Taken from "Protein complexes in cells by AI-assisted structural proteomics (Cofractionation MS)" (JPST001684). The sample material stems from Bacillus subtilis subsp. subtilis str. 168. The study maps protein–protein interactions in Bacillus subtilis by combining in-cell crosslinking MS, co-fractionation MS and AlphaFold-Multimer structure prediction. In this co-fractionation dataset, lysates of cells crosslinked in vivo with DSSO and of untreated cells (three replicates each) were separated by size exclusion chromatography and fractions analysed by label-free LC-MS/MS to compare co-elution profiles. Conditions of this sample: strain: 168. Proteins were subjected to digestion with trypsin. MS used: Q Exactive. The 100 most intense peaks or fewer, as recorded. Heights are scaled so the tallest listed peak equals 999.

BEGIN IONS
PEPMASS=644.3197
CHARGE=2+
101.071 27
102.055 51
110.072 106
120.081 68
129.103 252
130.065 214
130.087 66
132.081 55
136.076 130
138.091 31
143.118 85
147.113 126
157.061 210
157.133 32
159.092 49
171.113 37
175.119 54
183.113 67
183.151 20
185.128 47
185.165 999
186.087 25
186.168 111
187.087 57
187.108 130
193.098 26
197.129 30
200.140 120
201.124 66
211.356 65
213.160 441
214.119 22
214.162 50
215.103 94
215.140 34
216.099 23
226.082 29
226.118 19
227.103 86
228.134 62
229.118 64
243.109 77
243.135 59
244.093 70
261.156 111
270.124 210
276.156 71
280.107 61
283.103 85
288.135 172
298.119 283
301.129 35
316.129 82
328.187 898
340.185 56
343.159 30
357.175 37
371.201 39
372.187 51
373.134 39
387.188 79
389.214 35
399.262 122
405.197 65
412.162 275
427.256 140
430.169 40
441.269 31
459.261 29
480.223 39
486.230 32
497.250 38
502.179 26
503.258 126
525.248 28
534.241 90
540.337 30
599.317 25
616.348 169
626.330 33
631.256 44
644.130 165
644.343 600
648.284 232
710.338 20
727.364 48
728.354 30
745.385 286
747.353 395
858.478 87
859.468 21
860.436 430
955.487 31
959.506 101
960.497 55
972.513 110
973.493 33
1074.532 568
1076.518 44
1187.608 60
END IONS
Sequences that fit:
#1 EWNIELNQNK	0.99
Modifications: none
Elemental formula: C56H86N16O19
Calculated monoisotopic mass: 1286.6255 Da
Mass error: -0.5 ppm
Explained intensity: 22%
Protein: Peptidyl-tRNA hydrolase (pth, P37470)
Neutral mass: 1286.625 Da
Annotation: 147.11: y1, 261.16: y2, 389.21: y3, 503.26: y4, 616.35: y5, 745.39: y6, 972.51: y8, 316.13: b2, 430.17: b3, 129.10: y1-H2O, 130.09: y1-NH3, 372.19: y3-NH3, 486.23: y4-NH3, 599.32: y5-NH3, 728.35: y6-NH3, 955.49: y8-NH3, 298.12: b2-H2O, 412.16: b3-H2O, 525.25: b4-H2O, 102.06: a1, 288.14: a2, 357.18: internal NIE, 101.07: immonium Q, 159.09: immonium W